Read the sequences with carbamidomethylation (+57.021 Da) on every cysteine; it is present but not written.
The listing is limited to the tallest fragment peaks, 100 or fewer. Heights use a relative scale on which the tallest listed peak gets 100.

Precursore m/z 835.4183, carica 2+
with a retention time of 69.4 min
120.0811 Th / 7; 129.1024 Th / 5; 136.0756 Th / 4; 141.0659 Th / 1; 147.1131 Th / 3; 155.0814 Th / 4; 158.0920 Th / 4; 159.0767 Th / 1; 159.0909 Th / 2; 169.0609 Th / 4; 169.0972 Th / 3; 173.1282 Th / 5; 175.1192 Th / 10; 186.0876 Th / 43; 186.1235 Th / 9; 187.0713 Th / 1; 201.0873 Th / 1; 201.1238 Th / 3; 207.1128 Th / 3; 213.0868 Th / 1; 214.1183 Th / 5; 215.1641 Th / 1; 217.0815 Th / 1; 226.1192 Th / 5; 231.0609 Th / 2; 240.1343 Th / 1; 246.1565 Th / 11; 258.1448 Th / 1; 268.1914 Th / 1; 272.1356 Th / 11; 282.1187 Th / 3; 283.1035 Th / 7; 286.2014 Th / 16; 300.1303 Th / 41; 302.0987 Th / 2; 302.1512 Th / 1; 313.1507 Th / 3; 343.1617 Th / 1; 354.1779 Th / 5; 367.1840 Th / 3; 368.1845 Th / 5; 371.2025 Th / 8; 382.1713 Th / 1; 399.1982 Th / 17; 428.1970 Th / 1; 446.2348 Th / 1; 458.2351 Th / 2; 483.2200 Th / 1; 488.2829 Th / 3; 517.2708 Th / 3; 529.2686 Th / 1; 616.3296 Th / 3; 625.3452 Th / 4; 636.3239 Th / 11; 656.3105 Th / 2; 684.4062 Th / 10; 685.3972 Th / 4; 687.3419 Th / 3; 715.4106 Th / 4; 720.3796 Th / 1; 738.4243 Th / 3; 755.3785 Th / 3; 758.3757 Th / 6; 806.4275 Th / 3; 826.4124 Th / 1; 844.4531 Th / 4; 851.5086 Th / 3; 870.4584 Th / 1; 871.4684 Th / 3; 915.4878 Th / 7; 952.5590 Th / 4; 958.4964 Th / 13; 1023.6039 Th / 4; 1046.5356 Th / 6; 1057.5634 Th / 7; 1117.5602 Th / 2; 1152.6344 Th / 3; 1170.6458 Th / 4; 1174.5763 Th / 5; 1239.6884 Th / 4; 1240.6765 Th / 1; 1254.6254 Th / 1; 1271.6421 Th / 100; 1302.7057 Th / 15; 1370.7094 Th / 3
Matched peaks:
| m/z | ion |
|---|---|
| 175.1192 | y1+ |
| 246.1565 | y2+ |
| 446.2348 | y4+ |
| 517.2708 | y5+ |
| 715.4106 | y7+ |
| 844.4531 | y8+ |
| 915.4878 | y9+ |
| 1046.5356 | y10+ |
| 1117.5602 | y11+ |
| 1174.5763 | y12+ |
| 1271.6421 | y13+ |
| 636.3239 | y13++ |
| 1370.7094 | y14+ |
| 186.0876 | b2+ |
| 300.1303 | b3+ |
| 399.1982 | b4+ |
| 1254.6254 | y13-NH3+ |
| 169.0609 | b2-NH3+ |
| 282.1187 | b3-H2O+ |
| 283.1035 | b3-NH3+ |
| 382.1713 | b4-NH3+ |
| 158.0920 | a2+ |
| 272.1356 | a3+ |
| 371.2025 | a4+ |
| 826.4124 | p-H2O++ |
| 155.0814 | int. PG |
| 186.1235 | int. NV-CO |
| 201.0873 | int. AE |
| 214.1183 | int. NV |
| 226.1192 | int. PGA |
| 343.1617 | int. AAEA |
| 428.1970 | int. PGAMA |
Rank 1: NANVPGAMAEVVAAEAR, very high, 99%
PTMs: none
Elemental formula: C69H116N22O24S
Monoisotopic mass: 1668.8254 Da
Precursor mass error: -2.0 ppm
Bond coverage: 13 of 16

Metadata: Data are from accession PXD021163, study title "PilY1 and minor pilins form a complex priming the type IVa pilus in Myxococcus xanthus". Species sampled: Myxococcus xanthus DK 1622. Recorded for this sample: strain: DK1622 derivative. Protease: trypsin. Instrument = Q Exactive.